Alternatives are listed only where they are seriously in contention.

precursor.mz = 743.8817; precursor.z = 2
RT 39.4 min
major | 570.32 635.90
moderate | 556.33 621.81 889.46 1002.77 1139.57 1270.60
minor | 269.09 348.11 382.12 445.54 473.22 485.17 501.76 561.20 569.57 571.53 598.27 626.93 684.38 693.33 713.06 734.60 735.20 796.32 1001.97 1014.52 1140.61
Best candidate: [TMT6plex]-NEYGPVLHMPT
Estimated probability: 0.99
Mods: a TMT 6/10/11-plex tag on the N-terminus
Calculated mass: 1485.7489 Da
Precursor mass error: -0.0 ppm
Share of listed intensity explained: 76%
Bonds covered: 7 of 10
Protein: Pleiotropic regulator 1 (PLRG1, O43660)
Organism: Homo sapiens
Order not shown by the fragments: N1-E2, Y3-G4, P5-V6
Ion assignments:
| m/z | ion |
|---|---|
| 348.11 | y3 |
| 473.22 | b2 |
| 485.17 | y4 |
| 570.32 | b8(2+) |
| 635.90 | b9(2+) |
| 684.38 | b10(2+) |
| 693.33 | b4 |
| 889.46 | b6 |
| 1139.57 | b8 |
| 1140.61 | b8 13C |
| 1270.60 | b9 |

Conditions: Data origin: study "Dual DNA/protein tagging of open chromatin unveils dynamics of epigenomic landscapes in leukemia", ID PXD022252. This sample is of Homo sapiens origin. The sample: material: nuclear lysate; extract: streptavidin enrichment of biotin-tagged chromatin proteins. The protein sample was treated with trypsin for digestion. The spectra come from LTQ Orbitrap, and fragmentation was by CID. The fragment scans are low resolution (about ±0.5 m/z).